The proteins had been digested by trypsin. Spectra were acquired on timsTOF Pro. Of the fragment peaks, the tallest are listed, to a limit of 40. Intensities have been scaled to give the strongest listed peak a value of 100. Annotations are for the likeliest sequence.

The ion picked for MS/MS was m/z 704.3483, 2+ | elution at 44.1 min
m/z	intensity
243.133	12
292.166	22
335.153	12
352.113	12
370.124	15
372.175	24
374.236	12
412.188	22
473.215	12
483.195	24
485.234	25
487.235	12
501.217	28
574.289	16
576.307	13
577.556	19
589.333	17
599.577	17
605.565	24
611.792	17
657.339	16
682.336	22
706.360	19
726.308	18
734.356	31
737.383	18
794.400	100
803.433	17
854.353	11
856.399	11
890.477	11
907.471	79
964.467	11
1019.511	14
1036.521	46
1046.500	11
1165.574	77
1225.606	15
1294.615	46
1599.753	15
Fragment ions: b2 (243.133); y2-18 (292.166); b3 (372.175); b4 (501.217); y10-18(2+) (574.289); y6 (737.383); y7 (794.400); y8 (907.471); y9-17 (1019.511); y9 (1036.521); y10 (1165.574); y11 (1294.615)
Best match: IEEELGENAIYK, 99%
Elemental formula: C62H98N14O23 | Mass error: -7.7 ppm | Share of listed intensity explained: 51% | Cleavages seen: 6 of 11 | Measured neutral mass: 1406.682 Da